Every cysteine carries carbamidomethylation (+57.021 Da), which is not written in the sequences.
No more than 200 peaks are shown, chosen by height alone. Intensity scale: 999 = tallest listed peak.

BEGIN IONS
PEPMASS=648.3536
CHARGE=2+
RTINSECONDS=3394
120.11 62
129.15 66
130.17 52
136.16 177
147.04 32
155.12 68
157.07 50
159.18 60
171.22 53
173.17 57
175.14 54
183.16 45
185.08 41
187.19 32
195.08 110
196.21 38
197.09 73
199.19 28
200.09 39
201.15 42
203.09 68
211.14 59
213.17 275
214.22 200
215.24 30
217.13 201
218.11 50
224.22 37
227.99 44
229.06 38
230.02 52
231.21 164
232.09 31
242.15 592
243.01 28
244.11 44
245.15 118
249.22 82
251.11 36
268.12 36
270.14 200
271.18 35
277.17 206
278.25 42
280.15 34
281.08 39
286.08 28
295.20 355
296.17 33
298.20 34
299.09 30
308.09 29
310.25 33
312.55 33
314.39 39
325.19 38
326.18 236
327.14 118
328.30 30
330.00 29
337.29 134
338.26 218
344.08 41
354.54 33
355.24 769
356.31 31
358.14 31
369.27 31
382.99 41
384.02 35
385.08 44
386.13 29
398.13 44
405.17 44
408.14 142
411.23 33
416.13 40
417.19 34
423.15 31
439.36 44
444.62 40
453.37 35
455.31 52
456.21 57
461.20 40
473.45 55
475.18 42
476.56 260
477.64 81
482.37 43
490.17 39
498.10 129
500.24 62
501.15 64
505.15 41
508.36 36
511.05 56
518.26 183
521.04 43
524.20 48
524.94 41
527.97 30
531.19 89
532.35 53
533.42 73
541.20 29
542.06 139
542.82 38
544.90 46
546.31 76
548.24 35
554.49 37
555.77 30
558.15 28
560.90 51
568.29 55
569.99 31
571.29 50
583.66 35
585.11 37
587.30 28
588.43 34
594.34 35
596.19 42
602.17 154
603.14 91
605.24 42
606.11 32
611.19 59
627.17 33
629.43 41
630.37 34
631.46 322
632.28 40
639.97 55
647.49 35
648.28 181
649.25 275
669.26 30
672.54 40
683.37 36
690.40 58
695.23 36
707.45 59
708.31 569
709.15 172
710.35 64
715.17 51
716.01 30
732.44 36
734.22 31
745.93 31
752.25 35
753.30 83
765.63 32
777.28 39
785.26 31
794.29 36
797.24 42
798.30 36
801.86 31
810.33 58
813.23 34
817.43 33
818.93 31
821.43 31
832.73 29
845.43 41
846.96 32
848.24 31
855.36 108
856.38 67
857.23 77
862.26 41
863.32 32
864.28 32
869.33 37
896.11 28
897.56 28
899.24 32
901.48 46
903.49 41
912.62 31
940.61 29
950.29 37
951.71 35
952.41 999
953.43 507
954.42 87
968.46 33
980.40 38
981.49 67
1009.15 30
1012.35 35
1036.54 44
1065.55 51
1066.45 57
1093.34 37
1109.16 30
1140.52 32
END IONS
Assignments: 120.11 immonium F, 155.12 y1+, 203.09 a2+, 213.17 b2-H2O+, 231.21 b2+, 270.14 y2+, 326.18 b3-H2O+, 344.08 b3+, 385.08 y3+, 423.15 b4-H2O+, 498.10 y4+, 708.31 y6+, 709.15 y6+ iso1, 855.36 y7+, 856.38 y7+ iso1, 952.41 y8+, 953.43 y8+ iso1, 1065.55 y9+
Proposed peptide: ETLPFPIIDDK[Label:13C(6)15N(2)]
Chance of being right: 99%
Mods: a heavy SILAC label on K11 | Molecular formula: C54[13C]6H94N10[15N]2O19 | Calculated monoisotopic mass: 1294.6900 Da | Precursor mass error: +2.0 ppm | Matched intensity: 25% | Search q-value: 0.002 | Measured neutral mass: 1294.693 Da | Order taken from the database: E1-T2, P6-I7

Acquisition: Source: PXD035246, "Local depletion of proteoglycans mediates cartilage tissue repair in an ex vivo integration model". The specimen is from Sus scrofa domesticus. Conditions of this sample: material: articular cartilage explant; medium: SILAC DMEM with 10% dialyzed FBS, heavy arginine and lysine. The protease here was trypsin. Instrument: Orbitrap Fusion Lumos; fragmentation: HCD. Fragments were measured at unit resolution, so match them within 0.5 m/z.